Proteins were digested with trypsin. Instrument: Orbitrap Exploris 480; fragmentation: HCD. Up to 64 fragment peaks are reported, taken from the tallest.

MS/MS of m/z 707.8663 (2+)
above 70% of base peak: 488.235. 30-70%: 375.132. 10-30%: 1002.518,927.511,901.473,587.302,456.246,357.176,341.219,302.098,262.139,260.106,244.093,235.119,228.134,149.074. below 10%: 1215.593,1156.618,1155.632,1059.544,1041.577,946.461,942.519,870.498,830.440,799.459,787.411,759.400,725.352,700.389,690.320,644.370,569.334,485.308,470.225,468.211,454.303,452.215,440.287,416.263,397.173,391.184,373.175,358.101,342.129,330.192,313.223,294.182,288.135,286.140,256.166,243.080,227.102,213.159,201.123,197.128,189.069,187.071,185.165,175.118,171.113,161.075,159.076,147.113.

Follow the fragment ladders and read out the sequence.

The precursor ion (m/z 707.8663, charge 2+) has a neutral mass of 1413.718 Da.

The y ions, taken from the C-terminus, build up from water plus a proton (19.018):
y1 147.113: +128.095 = K
y2 262.139: +115.026 = D
y3 391.184: +129.045 = E
y4 488.235: +97.051 = P
y5 587.302: +99.067 = V
y6 700.389: +113.087 = L/I
y7 799.459: +99.070 = V
y8 870.498: +71.039 = A
y? 1155.632: +285.134 = maybe E + R, or V + W; order not shown
Going from the last y ion to the whole peptide (MH+): 259.09 = maybe C(+57.02) + V, or M + Q; order not shown

b ladder as read from the N-terminus, with a proton (1.007) as the base:
b2 260.106: +259.099 = maybe C(+57.02) + V, or M + Q; order not shown
b3 375.132: +115.026 = D
b? 927.511: +552.379 = a gap of unknown composition

b 375.132 plus y 870.498 differs from the neutral mass plus two protons by 170.10 = maybe A + V, or G + L/I; order not shown

Result: {259.099}D{170.10}AVLVPEDK, incomplete where a mass is shown. Any L could be I.

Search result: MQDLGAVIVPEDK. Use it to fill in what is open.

259.099 = MQ (calculated 259.099)
170.10 = LG (calculated 170.106)
Peptide mass: 1413.717 Da (calculated).

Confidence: secure, 99%
Assignments: y1 = 147.113, y2 = 262.139, y3 = 391.184, y4 = 488.235, y5 = 587.302, y6 = 700.389, y7 = 799.459, y8 = 870.498, y11 = 1155.632, b2 = 260.106, b3 = 375.132, b9 = 927.511, y3-18 = 373.175, y4-18 = 470.225, b2-17 = 243.080, b3-17 = 358.101, int(LG) = 171.113, int(VI-28) = 185.165, int(VP) = 197.128, int(VI) = 213.159, int(PE) = 227.102, int(GAV) = 228.134, int(QD) = 244.093, int(DLG) = 286.140, int(LGAV) = 341.219, int(PED) = 342.129, int(QDL) = 357.176